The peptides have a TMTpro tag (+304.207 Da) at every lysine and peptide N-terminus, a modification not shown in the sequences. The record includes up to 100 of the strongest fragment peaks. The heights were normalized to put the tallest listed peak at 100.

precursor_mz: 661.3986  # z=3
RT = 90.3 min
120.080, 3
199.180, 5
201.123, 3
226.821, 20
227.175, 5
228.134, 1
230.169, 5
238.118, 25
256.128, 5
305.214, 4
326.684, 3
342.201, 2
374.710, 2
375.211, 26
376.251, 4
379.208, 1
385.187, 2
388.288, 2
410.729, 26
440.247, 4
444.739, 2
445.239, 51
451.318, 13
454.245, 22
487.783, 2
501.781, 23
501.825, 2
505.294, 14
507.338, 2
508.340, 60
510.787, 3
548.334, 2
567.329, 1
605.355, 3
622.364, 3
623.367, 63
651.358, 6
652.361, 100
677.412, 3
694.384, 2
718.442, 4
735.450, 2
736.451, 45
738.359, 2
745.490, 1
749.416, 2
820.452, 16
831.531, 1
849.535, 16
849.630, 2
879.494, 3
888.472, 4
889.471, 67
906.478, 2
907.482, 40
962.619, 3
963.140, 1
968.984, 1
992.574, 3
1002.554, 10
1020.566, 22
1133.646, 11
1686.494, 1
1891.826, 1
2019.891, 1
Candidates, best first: {"AEFPASLLILN[+0.9840]GK": "very strong, 99%"}
Formula: C80[13C]14H154N16[15N]4O25; Theoretical neutral mass: 1981.1745 Da; Error: -0.3 ppm; Cleavages seen: 12 of 12; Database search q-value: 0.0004
Interpreted peaks: 652.361 -> b3 | 889.471 -> b6-18 | 623.367 -> y3 | 508.340 -> y2 | 736.451 -> y4 | 907.482 -> b6 | 238.118 -> internal PAS-18 | 1020.566 -> b7 | 820.452 -> b5 | 849.535 -> y5 | 505.294 -> b2 | 451.318 -> y1 | 1133.646 -> b8 | 1002.554 -> b7-18 | 227.175 -> internal LL | 199.180 -> internal LL-28 | 256.128 -> internal PAS | 718.442 -> y4-18 | 376.251 -> b1 | 305.214 -> tag ion | 605.355 -> y3-18 | 962.619 -> y6 | 992.574 -> a7 | 120.080 -> imm(F) | 201.123 -> internal SL | 342.201 -> internal ILN[+0.9840] | 749.416 -> b4

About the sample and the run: The peptides result from digestion with trypsin. Data were collected on Orbitrap Fusion Lumos.